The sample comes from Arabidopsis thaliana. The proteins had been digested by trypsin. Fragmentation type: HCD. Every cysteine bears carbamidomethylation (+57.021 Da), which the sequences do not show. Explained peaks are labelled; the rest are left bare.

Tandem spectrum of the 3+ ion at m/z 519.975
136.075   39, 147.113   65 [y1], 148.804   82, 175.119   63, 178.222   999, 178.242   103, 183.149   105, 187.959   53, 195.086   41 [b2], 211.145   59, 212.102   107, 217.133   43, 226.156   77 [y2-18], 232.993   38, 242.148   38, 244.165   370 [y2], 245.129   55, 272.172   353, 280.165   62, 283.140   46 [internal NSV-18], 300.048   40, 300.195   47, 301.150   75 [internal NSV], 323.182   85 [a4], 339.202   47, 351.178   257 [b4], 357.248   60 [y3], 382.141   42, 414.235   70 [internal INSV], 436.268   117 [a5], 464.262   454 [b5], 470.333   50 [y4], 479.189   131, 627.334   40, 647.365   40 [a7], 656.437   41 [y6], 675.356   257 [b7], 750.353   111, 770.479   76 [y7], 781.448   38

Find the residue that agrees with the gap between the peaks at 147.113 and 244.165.
Spacing 97.052 -> proline (P), residue mass 97.053.

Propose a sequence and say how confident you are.
HGGVLPNINSVLLPK [firm]